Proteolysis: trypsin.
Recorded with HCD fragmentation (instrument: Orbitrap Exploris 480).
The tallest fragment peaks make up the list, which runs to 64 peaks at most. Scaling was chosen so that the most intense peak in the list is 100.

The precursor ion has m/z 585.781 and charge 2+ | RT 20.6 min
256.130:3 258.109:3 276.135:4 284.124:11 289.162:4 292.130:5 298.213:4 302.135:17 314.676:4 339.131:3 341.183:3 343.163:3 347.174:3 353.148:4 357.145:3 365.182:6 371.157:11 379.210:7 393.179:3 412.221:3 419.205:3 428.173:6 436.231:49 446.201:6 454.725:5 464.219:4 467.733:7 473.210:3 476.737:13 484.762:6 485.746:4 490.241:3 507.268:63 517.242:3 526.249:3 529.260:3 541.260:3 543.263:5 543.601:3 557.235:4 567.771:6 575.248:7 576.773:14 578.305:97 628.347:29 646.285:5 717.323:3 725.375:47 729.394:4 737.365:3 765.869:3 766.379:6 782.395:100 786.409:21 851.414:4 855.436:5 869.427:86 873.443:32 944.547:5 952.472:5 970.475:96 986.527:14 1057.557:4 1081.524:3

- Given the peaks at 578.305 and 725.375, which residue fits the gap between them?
  Delta = 147.070; match: phenylalanine (F) (residue mass 147.068).

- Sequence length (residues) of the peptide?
  A total of 12 residues.

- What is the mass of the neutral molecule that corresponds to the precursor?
  1169.547 Da, which is the difference m/z − 1.00728 multiplied by 2.

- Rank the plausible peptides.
  AETSGFAAGFGR [high]

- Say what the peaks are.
  y(3) (379.210) | y(4) (436.231) | y(5) (507.268) | y(6) (578.305) | y(7) (725.375) | y(8) (782.395) | y(9) (869.427) | y(10) (970.475) | y(10)(2+) (485.746) | b(3) (302.135) | y(4)-NH3 (419.205) | y(5)-NH3 (490.241) | y(9)-H2O (851.414) | y(10)-H2O (952.472) | y(10)-H2O(2+) (476.737) | y(11)-H2O(2+) (541.260) | b(3)-H2O (284.124) | b(4)-H2O (371.157) | b(6)-H2O (575.248) | b(7)-H2O (646.285) | b(8)-H2O (717.323) | precursor-H2O(2+) (576.773) | int GFA (276.135) | int SGF (292.130) | int GFAA (347.174) | int TSGF (393.179)

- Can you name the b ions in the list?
  b3.

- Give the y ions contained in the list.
  y3, y4, y5, y6, y7, y8, y9 and y10.

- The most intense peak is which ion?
  What appears at m/z 782.395 is y(8), namely the last 8 residues (GFAAGFGR), charge 1+.